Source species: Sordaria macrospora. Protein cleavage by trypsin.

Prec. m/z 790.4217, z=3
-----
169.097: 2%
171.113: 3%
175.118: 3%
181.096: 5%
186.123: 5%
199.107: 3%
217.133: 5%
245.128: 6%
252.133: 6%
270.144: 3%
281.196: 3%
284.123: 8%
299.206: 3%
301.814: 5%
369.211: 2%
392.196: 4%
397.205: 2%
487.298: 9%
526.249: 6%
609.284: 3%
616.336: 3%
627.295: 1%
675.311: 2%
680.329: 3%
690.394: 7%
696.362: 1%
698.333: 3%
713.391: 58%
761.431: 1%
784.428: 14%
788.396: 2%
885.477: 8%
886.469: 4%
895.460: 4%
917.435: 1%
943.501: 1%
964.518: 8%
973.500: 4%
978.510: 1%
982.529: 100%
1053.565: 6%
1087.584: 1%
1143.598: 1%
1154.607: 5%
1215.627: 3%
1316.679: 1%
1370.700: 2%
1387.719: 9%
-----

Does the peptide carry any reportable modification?
No, none.

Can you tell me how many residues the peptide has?
23 amino acid residues.

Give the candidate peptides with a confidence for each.
GKLPFFPADLETAPTAPEGAALR (confidence 99%)

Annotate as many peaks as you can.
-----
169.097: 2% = b2-NH3
171.113: 3% = internal PT-CO
175.118: 3% = y1
181.096: 5% = internal PT-H2O
186.123: 5% = b2
199.107: 3% = internal PT
217.133: 5% = internal PF-CO
245.128: 6% = internal PF
252.133: 6% = internal TAP-H2O
270.144: 3% = internal TAP
281.196: 3% = b3-H2O
284.123: 8% = internal PAD
299.206: 3% = b3
301.814: 5% = unknown
369.211: 2% = unknown
392.196: 4% = internal PFF
397.205: 2% = internal PADL
487.298: 9% = y5
526.249: 6% = internal PADLE
609.284: 3% = unknown
616.336: 3% = y6
627.295: 1% = internal PADLET
675.311: 2% = internal PFFPAD
680.329: 3% = unknown
690.394: 7% = b6
696.362: 1% = y7-NH3
698.333: 3% = unknown
713.391: 58% = y7
761.431: 1% = unknown
784.428: 14% = y8
788.396: 2% = unknown
885.477: 8% = y9
886.469: 4% = unknown
895.460: 4% = unknown
917.435: 1% = unknown
943.501: 1% = unknown
964.518: 8% = y10-H2O
973.500: 4% = b9
978.510: 1% = unknown
982.529: 100% = y10
1053.565: 6% = y11
1087.584: 1% = unknown
1143.598: 1% = unknown
1154.607: 5% = y12
1215.627: 3% = b11
1316.679: 1% = b12
1370.700: 2% = b13-NH3
1387.719: 9% = b13
-----

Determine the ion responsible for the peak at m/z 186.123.
What appears at m/z 186.123 is b2, namely the first 2 residues (GK), charge 1+.